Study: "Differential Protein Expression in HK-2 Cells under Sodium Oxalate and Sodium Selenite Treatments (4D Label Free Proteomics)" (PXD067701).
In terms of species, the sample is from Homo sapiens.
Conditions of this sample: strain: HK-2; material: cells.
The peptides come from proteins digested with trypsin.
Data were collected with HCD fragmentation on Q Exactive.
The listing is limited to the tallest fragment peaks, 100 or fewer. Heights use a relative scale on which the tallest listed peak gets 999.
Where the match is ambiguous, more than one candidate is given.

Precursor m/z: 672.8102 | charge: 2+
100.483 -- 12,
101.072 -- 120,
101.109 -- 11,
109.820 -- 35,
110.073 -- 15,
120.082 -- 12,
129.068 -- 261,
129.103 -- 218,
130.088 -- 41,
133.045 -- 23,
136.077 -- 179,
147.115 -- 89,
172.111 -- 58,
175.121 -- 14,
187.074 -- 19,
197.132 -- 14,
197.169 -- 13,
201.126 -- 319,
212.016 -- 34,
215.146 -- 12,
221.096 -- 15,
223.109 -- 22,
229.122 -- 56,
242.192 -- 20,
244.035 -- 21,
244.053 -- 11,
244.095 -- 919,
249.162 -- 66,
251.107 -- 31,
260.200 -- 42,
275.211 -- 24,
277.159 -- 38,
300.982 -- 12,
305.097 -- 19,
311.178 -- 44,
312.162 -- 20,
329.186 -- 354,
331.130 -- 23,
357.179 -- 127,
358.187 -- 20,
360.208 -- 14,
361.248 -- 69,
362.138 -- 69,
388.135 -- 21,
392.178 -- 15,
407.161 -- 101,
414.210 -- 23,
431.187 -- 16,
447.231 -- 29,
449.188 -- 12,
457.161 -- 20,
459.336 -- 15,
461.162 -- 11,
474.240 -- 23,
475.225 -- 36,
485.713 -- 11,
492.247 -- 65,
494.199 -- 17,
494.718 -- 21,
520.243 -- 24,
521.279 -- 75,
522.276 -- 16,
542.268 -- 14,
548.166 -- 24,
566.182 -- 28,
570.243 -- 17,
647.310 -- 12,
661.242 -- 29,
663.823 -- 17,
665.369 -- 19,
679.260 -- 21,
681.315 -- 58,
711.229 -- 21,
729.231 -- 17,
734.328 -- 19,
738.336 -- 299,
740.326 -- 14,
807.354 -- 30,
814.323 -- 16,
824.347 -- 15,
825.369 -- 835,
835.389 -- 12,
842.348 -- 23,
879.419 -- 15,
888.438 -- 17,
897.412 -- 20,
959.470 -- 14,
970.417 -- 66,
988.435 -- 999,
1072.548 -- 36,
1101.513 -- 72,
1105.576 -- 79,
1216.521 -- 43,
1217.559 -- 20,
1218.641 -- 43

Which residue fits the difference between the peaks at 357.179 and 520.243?
Spacing 163.064 -> tyrosine (Y), residue mass 163.063.

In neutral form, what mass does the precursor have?
First m/z − 1.00728, then × 2: 1343.606 Da.

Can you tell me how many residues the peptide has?
12 residues.

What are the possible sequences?
GADIYSGC(cam)C(cam)TLK
Confidence in the match: 0.99

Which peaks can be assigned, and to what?
101.072 -> a2, 101.109 -> imm K, 129.068 -> b2, 129.103 -> y1-H2O, 130.088 -> y1-NH3, 133.045 -> imm C(cam), 136.077 -> imm Y, 147.115 -> y1, 187.074 -> AD internal, 201.126 -> DI-CO internal, 223.109 -> YS-CO internal, 229.122 -> DI internal, 244.095 -> b3, 249.162 -> IY-CO internal, 251.107 -> YS internal, 260.200 -> y2, 277.159 -> IY internal, 305.097 -> SGC(cam) internal, 329.186 -> a4, 357.179 -> b4, 361.248 -> y3, 485.713 -> y8-H2O++, 492.247 -> a5, 494.718 -> y8++, 520.243 -> b5, 521.279 -> y4, 681.315 -> y5, 738.336 -> y6, 807.354 -> y7-H2O, 825.369 -> y7, 970.417 -> y8-H2O, 988.435 -> y8, 1101.513 -> y9

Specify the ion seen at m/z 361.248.
That's y3 at m/z 361.248, in other words the last 3 residues (TLK), charge 1+.

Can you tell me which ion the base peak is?
For m/z 988.435, the assignment is y8: the last 8 residues (YSGCCTLK), charge 1+.

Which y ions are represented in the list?
y1, y2, y3, y4, y5, y6, y7, y8 and y9.